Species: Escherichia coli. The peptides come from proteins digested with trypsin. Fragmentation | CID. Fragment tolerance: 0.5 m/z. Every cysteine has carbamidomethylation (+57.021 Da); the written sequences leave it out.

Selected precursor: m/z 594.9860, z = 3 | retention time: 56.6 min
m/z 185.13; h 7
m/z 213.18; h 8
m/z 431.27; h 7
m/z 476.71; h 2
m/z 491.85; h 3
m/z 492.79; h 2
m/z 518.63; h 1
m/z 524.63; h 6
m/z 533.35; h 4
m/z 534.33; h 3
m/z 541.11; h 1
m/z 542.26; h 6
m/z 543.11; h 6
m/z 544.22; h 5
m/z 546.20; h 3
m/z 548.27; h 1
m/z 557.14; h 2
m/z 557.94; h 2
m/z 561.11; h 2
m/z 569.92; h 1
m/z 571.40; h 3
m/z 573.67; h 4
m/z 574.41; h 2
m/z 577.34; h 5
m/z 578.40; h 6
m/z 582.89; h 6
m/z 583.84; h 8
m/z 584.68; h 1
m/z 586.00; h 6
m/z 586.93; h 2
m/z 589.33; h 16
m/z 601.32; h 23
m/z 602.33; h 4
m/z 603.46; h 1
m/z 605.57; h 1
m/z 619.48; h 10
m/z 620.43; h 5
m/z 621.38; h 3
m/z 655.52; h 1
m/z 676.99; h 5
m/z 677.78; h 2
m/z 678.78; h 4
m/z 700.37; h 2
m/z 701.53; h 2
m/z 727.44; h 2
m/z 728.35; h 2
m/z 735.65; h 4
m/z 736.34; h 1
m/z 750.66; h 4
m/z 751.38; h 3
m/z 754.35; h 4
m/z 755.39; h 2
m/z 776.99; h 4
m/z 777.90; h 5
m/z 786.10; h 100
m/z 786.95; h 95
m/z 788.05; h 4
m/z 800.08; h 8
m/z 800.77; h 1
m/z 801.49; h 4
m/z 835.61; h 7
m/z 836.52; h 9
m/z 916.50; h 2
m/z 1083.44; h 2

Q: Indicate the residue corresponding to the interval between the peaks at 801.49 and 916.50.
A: It works out to 115.01, which fits aspartate (D) (residue mass 115.03).

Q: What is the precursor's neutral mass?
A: Using (m/z − 1.00728) × 3, the mass is 1781.936 Da.

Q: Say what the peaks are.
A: [(786.10, "y_15^2"), (601.32, "y_6"), (619.48, "y_12^2"), (583.84, "y_11^2"), (213.18, "b_2"), (835.61, "y_16^2"), (185.13, "a_2"), (542.26, "b_10^2"), (602.33, "y_6+i"), (801.49, "y_8"), (754.35, "b_7"), (491.85, "b_9^2"), (546.20, "b_5"), (916.50, "y_9"), (700.37, "y_7"), (755.39, "b_7+i")]

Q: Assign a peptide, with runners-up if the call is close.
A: LVAM(ox)DAHIDTVGIGNIK (prob. 99%)

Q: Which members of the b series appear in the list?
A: b2, b5, b7, b9 and b10.

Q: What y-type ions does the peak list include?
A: y6, y7, y8, y9, y11, y12, y15 and y16.

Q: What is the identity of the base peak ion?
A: That peak, m/z 786.10, is y_15^2: the last 15 residues (AMDAHIDTVGIGNIK), charge 2+.

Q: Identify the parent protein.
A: Uncharacterized protein YgeY (ygeY, P65809), residues 75 to 91.